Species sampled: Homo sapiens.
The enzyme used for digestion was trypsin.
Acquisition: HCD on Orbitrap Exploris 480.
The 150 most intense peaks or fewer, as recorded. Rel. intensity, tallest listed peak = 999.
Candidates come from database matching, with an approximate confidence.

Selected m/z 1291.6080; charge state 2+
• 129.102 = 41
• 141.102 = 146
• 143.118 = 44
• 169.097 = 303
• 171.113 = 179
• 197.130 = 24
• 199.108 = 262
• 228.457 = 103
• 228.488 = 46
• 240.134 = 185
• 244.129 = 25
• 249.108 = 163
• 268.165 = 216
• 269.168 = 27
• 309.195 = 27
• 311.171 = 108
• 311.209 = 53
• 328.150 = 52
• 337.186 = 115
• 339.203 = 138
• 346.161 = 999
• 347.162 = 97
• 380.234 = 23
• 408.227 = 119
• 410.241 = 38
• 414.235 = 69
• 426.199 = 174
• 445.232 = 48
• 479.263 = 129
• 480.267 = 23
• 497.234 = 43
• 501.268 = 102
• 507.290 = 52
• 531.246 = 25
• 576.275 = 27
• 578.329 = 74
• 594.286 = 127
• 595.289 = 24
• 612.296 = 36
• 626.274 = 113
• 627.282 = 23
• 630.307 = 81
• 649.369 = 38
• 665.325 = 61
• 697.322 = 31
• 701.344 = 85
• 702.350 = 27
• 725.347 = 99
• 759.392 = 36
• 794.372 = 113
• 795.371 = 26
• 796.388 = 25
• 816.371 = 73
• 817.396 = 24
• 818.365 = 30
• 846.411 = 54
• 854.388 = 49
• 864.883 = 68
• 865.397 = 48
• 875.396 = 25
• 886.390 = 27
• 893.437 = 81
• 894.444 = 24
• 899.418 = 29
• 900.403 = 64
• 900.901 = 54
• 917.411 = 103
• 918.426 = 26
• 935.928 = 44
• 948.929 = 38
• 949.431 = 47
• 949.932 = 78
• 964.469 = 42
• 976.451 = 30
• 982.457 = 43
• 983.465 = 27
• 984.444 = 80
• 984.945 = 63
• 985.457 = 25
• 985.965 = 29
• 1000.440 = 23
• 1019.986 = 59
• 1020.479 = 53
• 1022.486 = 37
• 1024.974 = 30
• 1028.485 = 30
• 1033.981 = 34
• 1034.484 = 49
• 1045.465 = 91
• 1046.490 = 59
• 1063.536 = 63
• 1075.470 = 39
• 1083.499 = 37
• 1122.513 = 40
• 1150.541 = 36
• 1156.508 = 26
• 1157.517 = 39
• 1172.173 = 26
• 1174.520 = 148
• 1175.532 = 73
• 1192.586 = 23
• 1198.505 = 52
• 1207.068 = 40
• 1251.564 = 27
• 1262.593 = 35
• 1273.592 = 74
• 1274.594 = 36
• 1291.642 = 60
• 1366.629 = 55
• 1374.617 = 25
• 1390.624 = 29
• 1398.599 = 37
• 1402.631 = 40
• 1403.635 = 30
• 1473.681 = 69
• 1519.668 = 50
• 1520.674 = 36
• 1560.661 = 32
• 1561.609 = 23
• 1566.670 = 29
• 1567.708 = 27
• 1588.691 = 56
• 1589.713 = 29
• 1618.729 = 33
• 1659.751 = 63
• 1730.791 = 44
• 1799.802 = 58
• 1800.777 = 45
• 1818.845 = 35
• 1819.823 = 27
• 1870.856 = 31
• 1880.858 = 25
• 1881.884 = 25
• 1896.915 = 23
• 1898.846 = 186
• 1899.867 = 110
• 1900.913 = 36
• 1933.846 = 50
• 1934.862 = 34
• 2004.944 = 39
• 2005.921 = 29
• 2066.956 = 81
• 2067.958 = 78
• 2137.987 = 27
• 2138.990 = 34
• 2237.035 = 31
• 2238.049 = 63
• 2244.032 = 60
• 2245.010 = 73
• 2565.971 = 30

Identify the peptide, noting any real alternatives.
VAPAPAAADAEVEQTDAESKDAVPTE (confident, 99%)

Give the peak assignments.
a2 143.118
b2 171.113
internal APA 240.134
y2 249.108
b3 268.165
b3 13C 269.168
internal APAA 311.171
a4 311.209
y3-H2O 328.150
internal APAP 337.186
b4 339.203
y3 346.161
y3 13C 347.162
internal PAPAA 408.227
internal KDAV 414.235
internal PAAAD 426.199
y4 445.232
internal PAPAAA 479.263
internal PAPAAA 13C 480.267
internal PAAADA 497.234
b6 507.290
b7 578.329
b8 649.369
y7 759.392
y8 846.411
y16-H2O++ 865.397
b11 964.469
b20++ 976.451
b21-H2O++ 1024.974
y10-H2O 1028.485
b21++ 1033.981
b21++ 13C 1034.484
y10 1046.490
b12 1063.536
y22++ 1122.513
b13 1192.586
y12 1262.593
y13 1390.624
y14 1519.668
y14 13C 1520.674
y15 1618.729
y16-NH3 1730.791
y17-H2O 1800.777
y17 1818.845
y18 1933.846
y18 13C 1934.862
b21 2066.956
b21 13C 2067.958
b22 2137.987
b22 13C 2138.990
b23 2237.035
b23 13C 2238.049
y22 2244.032